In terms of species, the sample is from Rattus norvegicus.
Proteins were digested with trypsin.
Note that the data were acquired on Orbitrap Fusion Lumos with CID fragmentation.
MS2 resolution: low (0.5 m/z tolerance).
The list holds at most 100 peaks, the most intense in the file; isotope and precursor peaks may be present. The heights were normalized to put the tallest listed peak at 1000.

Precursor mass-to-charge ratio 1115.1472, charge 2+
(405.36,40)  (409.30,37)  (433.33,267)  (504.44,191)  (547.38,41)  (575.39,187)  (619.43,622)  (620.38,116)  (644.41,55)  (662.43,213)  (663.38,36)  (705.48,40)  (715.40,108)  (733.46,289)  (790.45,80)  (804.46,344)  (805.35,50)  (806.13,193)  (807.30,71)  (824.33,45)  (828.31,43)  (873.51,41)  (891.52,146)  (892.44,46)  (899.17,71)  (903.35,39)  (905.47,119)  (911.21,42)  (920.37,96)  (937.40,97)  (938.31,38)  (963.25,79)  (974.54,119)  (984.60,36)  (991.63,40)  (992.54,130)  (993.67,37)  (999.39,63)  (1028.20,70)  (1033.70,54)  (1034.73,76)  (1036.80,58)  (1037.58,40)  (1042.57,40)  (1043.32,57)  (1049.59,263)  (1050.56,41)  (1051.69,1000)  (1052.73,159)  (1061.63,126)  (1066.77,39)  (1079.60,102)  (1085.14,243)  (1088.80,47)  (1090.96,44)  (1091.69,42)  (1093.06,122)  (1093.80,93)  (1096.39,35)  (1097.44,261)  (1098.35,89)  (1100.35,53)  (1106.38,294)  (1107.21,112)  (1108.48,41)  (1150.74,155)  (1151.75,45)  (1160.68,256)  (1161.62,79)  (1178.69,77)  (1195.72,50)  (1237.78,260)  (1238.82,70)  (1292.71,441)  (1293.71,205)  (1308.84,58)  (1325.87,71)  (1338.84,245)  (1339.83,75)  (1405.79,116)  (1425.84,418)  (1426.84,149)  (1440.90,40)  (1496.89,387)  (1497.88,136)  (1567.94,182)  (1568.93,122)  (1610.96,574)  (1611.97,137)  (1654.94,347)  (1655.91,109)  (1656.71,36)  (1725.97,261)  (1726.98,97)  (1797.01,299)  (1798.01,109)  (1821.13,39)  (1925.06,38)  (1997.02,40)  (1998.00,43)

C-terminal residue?
R, arginine.

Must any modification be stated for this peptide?
Yes, this peptide has a TMTpro tag on the N-terminus and a TMTpro tag on K11.

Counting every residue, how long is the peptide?
Peptide length = 16 residues.

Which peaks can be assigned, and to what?
y3 +FSR (409.30), y5 +PI (619.43), y6 +K[+304.2071] (1051.69), y7 +V (1150.74), y8 +S (1237.78), y9 +T (1338.84), y10 +S (1425.84), y11 +A (1496.89), y12 +A (1567.94), y13 +S (1654.94), y14 +A (1725.97), y15 +A (1797.01), y15^2+ (899.17), b1 +[+304.2071]-Q (433.33), b2 +A (504.44), b3 +A (575.39), b4 +S (662.43), b5 +A (733.46), b6 +A (804.46), b7 +S (891.52), b8 +T (992.54), b9 +S (1079.60), b10 +V (1178.69), b11 +K[+304.2071] (1610.96), b11^2+ (806.13), b13 +PI (1821.13), b14^2+ +F (984.60), y6-H2O (1033.70), y6-NH3 (1034.73), b4-H2O (644.41), b5-H2O (715.40), b7-H2O (873.51), b8-H2O (974.54), b9-H2O (1061.63), b10-H2O (1160.68), a1 (405.36), a3 (547.38), a5 (705.48), parent-H2O^2+ (1106.38), y5 isotope (620.38), b4 isotope (663.38), b6 isotope (805.35), b7 isotope (892.44), b8 isotope (993.67), y6 isotope (1052.73), y7 isotope (1151.75), y8 isotope (1238.82), y9 isotope (1339.83), y10 isotope (1426.84), y11 isotope (1497.88), y12 isotope (1568.93), b11 isotope (1611.97), y13 isotope (1655.91), y14 isotope (1726.98), y15 isotope (1798.01)

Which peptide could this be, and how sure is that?
[+304.2071]-QAASAASTSVK[+304.2071]PIFSR
ID confidence: high, 99%